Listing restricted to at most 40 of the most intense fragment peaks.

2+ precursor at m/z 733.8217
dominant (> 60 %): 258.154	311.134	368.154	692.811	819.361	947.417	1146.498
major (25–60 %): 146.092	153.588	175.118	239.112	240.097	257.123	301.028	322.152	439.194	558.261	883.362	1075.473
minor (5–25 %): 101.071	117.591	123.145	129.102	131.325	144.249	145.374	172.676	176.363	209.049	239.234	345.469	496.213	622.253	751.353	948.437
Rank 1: QQAGAGAGGFGGADM(+15.99)R 0.90
Mods: oxidation on M15
Chemical formula: C58H91N21O22S
Monoisotopic mass: 1465.6368 Da
Precursor error: -5.4 ppm
Share of listed intensity explained: 49%
Cleavages seen: 5 of 15
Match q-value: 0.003
Taxon: Nitrospira moscoviensis
Neutral mass: 1465.629 Da
Peak labels: y2-CH4SO 258.154 | b4-NH3 368.154 | b3-NH3 311.134 | y2 322.152 | y1 175.118 | b2-H2O 239.112 | b2-NH3 240.097 | b2 257.123 | y9 883.362 | b5-NH3 439.194 | y6-CH4SO 558.261 | y6 622.253 | b6-NH3 496.213 | a1 101.071

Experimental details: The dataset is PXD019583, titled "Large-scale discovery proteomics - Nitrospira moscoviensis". Species of origin: Nitrospira moscoviensis. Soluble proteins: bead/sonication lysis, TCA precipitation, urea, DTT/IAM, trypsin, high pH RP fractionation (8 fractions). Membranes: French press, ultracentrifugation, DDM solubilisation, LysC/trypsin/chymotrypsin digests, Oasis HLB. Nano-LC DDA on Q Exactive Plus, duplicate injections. The sample: run type: fraction series; strain: M-1; genome: NZ_CP011801.1; material: cells; medium: NOB mineral salts medium with nitrite; setting: membrane bioreactor, steady state; extract: soluble protein fraction, high pH reversed-phase fractionated; fraction: high pH fraction 3. Protease for the digest: trypsin.